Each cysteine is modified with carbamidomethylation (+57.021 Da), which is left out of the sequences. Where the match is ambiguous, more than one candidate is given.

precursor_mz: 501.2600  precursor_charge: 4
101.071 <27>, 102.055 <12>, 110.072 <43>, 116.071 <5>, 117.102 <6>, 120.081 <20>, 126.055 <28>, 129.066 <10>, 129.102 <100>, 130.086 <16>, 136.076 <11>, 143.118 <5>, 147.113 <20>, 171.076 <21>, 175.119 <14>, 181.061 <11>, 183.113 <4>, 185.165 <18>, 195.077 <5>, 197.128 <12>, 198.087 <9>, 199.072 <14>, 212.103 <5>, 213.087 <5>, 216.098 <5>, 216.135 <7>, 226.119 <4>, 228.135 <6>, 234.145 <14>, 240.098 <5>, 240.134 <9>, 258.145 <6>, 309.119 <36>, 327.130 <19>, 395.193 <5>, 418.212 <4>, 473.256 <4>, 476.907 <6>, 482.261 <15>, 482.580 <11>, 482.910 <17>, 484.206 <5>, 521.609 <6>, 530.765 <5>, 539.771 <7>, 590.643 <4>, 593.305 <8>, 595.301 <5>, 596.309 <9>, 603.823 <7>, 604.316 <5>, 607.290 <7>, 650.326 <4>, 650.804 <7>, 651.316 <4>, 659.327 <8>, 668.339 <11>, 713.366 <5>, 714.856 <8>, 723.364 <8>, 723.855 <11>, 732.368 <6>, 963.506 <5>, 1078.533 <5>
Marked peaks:
y1 +K 147.113
y2 +S 234.145
y6 713.366
y8 +HL 963.506
y8++ 482.261
y9 +D 1078.533
y9++ 539.771
y10++ +K 603.823
y11++ +E 668.339
y12++ +Q 732.368
y13+++ +V 521.609
b2 +[Gln->pyro-Glu]-QS 199.072
b3 +Q 327.130
b12++ 723.364
b12+++ 482.580
y1-H2O 129.102
y1-NH3 130.086
y2-H2O 216.135
y8-H2O++ 473.256
y9-H2O++ 530.765
y10-NH3++ 595.301
y11-H2O++ 659.327
y12-NH3++ 723.855
b2-H2O 181.061
b3-H2O 309.119
b12-NH3++ 714.856
a2 171.076
internal-SQ-H2O 198.087
internal-SQ 216.098
internal-VQ 228.135
internal-EK-H2O 240.134
internal-EK 258.145
immonium Q 101.071
immonium E 102.055
immonium H 110.072
b12+++ M+1 482.910
Best match: [Gln->pyro-Glu]-QSQLVQEKDHLRGEHSK
Certainty: 99%
Close rivals: -
Molecular formula: C84H136N28O29
Mass error: +4.0 ppm
Taxon: Homo sapiens
Observed mass: 2001.011 Da
Order taken from the database: Q1-S2, H10-L11, G13-H15

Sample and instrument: The sample derives from Homo sapiens. Sample details: material: peripheral blood mononuclear cells; treatment: untreated control; extract: cytoplasmic proteins; method: LC-MS/MS, Q Exactive. The protease here was trypsin. MS2 fragmentation method: HCD.